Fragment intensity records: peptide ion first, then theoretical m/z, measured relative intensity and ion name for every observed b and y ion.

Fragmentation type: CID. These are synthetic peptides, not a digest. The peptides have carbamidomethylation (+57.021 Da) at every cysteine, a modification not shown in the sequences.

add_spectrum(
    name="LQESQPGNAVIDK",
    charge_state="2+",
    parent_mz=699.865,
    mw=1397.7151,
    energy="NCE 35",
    msms={
    242.150: (7, "b(2)"),
    262.140: (3, "y(2)"),
    371.193: (8, "b(3)"),
    375.224: (6, "y(3)"),
    458.225: (5, "b(4)"),
    474.292: (5, "y(4)"),
    514.772: (1, "y(10)++"),
    545.329: (3, "y(5)"),
    579.293: (1, "y(11)++"),
    586.283: (28, "b(5)"),
    643.323: (2, "y(12)++"),
    659.372: (2, "y(6)"),
    683.336: (2, "b(6)"),
    716.394: (2, "y(7)"),
    740.357: (1, "b(7)"),
    813.446: (100, "y(8)"),
    854.400: (1, "b(8)"),
    925.437: (4, "b(9)"),
    941.505: (6, "y(9)"),
    1024.506: (6, "b(10)"),
    1028.537: (17, "y(10)"),
    1137.590: (4, "b(11)"),
    1157.580: (29, "y(11)"),
    1252.617: (3, "b(12)")
}
)

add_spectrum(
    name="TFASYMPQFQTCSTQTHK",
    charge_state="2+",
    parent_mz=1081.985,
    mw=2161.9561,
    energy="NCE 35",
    msms={
    320.160: (1, "b(3)"),
    385.219: (1, "y(3)"),
    407.193: (1, "b(4)"),
    513.278: (1, "y(4)"),
    570.256: (3, "b(5)"),
    614.326: (2, "y(5)"),
    619.285: (1, "y(10)++"),
    683.314: (16, "y(11)++"),
    701.296: (9, "b(6)"),
    701.358: (9, "y(6)"),
    731.841: (22, "y(12)++"),
    797.361: (12, "y(13)++"),
    798.349: (3, "b(7)"),
    861.388: (6, "y(7)"),
    878.893: (3, "y(14)++"),
    922.409: (12, "y(15)++"),
    926.408: (2, "b(8)"),
    957.927: (11, "y(16)++"),
    962.436: (14, "y(8)"),
    1008.933: (7, "b(17)++"),
    1031.462: (1, "y(17)++"),
    1073.476: (6, "b(9)"),
    1090.495: (3, "y(9)"),
    1201.535: (2, "b(10)"),
    1237.563: (10, "y(10)"),
    1302.582: (1, "b(11)"),
    1365.622: (2, "y(11)"),
    1462.613: (100, "b(12)"),
    1462.674: (100, "y(12)"),
    1549.645: (1, "b(13)"),
    1593.715: (13, "y(13)"),
    1650.693: (1, "b(14)"),
    1756.778: (2, "y(14)"),
    1778.751: (1, "b(15)"),
    1843.810: (1, "y(15)"),
    1879.799: (1, "b(16)"),
    1914.847: (1, "y(16)")
}
)

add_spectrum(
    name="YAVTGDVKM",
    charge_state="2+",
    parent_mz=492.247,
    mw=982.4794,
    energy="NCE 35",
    msms={
    150.058: (23, "y(1)"),
    235.108: (68, "b(2)"),
    275.139: (67, "y(5)++"),
    278.153: (18, "y(2)"),
    334.176: (29, "b(3)"),
    375.197: (10, "y(7)++"),
    377.222: (24, "y(3)"),
    435.224: (54, "b(4)"),
    492.245: (2, "b(5)"),
    492.249: (2, "y(4)"),
    549.270: (96, "y(5)"),
    607.272: (17, "b(6)"),
    650.318: (73, "y(6)"),
    706.341: (44, "b(7)"),
    749.386: (100, "y(7)"),
    820.423: (33, "y(8)"),
    834.436: (56, "b(8)")
}
)

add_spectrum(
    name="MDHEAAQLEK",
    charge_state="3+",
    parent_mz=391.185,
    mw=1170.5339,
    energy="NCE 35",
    msms={
    147.113: (12, "y(1)"),
    192.570: (1, "b(3)++"),
    195.123: (2, "y(3)++"),
    247.075: (3, "b(2)"),
    257.092: (2, "b(4)++"),
    259.153: (6, "y(4)++"),
    276.155: (7, "y(2)"),
    292.610: (5, "b(5)++"),
    294.671: (5, "y(5)++"),
    328.129: (14, "b(6)++"),
    330.190: (1, "y(6)++"),
    384.134: (12, "b(3)"),
    389.239: (1, "y(3)"),
    448.700: (5, "b(8)++"),
    463.241: (9, "y(8)++"),
    513.176: (7, "b(4)"),
    513.221: (7, "b(9)++"),
    517.298: (27, "y(4)"),
    520.754: (100, "y(9)++"),
    584.213: (6, "b(5)"),
    588.335: (9, "y(5)"),
    655.250: (11, "b(6)"),
    659.372: (2, "y(6)"),
    783.309: (5, "b(7)"),
    788.415: (2, "y(7)"),
    896.393: (1, "b(8)")
}
)